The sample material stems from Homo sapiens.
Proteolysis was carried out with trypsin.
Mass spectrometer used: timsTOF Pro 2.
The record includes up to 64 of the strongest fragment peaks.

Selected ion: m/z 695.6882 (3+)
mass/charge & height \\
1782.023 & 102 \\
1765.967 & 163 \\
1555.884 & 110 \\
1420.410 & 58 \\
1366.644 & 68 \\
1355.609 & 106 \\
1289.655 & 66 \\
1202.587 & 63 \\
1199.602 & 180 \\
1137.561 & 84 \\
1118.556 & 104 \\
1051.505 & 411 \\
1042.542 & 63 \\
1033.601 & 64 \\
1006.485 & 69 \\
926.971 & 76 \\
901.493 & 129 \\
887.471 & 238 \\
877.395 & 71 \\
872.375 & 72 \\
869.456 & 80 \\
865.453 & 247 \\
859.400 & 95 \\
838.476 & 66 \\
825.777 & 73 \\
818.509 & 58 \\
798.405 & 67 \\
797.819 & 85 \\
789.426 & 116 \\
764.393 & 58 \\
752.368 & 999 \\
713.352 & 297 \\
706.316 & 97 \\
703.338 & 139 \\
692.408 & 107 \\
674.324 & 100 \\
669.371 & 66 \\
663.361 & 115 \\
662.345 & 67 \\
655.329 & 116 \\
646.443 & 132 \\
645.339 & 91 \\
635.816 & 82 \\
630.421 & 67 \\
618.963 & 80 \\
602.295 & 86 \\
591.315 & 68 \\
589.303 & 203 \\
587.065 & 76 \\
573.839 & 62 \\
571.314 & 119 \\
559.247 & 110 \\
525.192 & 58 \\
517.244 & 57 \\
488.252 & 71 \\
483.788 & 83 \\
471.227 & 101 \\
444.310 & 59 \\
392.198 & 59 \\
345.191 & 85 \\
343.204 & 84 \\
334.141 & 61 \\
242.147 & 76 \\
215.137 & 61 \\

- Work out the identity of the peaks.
  b2: 215.137
int FGE: 334.141
b3: 343.204
y4-NH3: 471.227
y4: 488.252
int PGAFGE: 559.247
y5: 589.303
b6: 662.345
y13-H2O(2+): 703.338
y6: 752.368
b8-H2O: 798.405
y7: 865.453
b9-H2O: 869.456
b9: 887.471
y17-H2O(2+): 926.971
y9: 1051.505
b12-H2O: 1202.587

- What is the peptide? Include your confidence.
  1. TLQATFPGAFGELYTQNAR - 99%